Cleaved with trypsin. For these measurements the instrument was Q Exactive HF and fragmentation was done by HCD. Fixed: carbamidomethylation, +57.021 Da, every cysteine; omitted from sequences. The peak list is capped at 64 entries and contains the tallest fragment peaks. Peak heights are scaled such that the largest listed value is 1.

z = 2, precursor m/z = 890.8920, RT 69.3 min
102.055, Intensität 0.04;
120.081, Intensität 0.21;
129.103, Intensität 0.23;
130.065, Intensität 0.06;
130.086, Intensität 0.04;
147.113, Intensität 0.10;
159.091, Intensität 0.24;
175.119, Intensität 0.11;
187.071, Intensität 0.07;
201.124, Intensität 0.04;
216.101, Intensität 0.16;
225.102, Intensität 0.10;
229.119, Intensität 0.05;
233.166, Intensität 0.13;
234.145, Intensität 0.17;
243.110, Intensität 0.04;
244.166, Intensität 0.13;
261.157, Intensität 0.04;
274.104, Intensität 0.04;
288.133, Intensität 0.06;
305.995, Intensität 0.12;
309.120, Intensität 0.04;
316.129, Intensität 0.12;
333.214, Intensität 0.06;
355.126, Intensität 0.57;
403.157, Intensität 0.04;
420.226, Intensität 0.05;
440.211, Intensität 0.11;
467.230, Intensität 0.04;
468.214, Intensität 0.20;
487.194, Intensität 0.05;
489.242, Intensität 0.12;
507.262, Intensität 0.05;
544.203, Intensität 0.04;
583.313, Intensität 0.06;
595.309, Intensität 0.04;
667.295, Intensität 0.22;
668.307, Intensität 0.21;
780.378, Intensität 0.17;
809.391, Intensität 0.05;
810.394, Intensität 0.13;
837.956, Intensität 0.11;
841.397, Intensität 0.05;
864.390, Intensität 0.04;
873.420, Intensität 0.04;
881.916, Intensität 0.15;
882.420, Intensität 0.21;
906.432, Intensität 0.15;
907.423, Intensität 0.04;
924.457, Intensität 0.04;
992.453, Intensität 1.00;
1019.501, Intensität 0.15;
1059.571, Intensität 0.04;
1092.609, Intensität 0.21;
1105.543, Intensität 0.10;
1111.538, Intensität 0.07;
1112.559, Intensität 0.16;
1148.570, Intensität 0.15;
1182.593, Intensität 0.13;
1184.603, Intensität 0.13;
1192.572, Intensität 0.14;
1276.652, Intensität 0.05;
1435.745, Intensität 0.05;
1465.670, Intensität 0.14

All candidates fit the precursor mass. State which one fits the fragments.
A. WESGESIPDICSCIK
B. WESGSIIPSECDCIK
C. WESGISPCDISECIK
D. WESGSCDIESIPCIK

Answer: A (WESGESIPDICSCIK). b and y ions matched in the spectrum: 11 for A, 5 for B, 5 for C and 5 for D.

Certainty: 0.90
Assignments: 147.113 y1, 420.226 y3, 507.262 y4, 667.295 y5, 780.378 y6, 992.453 y8, 1105.543 y9, 1192.572 y10, 1465.670 y13, 316.129 b2, 403.157 b3, 129.103 y1-H2O, 130.086 y1-NH3, 489.242 y4-H2O, 288.133 a2, 274.104 int ESG, 102.055 imm(E), 159.091 imm(W)